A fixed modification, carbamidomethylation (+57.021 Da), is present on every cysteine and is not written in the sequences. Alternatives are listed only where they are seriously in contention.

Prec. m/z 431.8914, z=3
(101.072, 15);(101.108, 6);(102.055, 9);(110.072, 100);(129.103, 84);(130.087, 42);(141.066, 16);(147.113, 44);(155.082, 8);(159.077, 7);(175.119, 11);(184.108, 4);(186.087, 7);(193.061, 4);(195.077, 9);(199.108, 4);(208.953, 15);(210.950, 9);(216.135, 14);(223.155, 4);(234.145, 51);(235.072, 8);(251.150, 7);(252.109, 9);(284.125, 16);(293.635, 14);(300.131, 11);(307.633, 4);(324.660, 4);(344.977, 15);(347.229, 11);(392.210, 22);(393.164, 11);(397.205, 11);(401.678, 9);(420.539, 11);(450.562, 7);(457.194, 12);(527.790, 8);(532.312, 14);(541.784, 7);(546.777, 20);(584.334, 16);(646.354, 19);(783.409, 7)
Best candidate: NPGELHNGQISK
Confidence: 0.99
Runners-up: none found
Calculated mass: 1292.6473 Da; Precursor error: +3.9 ppm; Explained intensity: 72%; Cleavages seen: 7 of 11; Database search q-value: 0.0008; From protein: Complement component 4 binding protein alpha (C4BPA, A0A3Q2HVB6); Protein's organism: Equus caballus; Measured neutral mass: 1292.652 Da; Order not fixed by the main ion series: N1-P2, G3-L5, G8-Q9
Marked peaks: immonium Q 101.072; immonium K 101.108; immonium E 102.055; immonium H 110.072; y1-H2O 129.103; y1-NH3 130.087; y1 147.113; int PG 155.082; a2 184.108; int GQ 186.087; b2-NH3 195.077; y2-H2O 216.135; int LH-CO 223.155; y2 234.145; int LH 251.150; int HN 252.109; int PGE 284.125; int NGQ 300.131; b6^2 324.660; y3 347.229; y7^2 392.210; b8-NH3^2 401.678; y5 532.312; y10^2 541.784; y6 646.354; y7 783.409

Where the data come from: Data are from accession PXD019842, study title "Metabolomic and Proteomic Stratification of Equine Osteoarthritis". Origin (species): Equus caballus. Experimental condition: material: synovial fluid; extract: native (no depletion). Proteolysis: trypsin. Instrument = Q Exactive.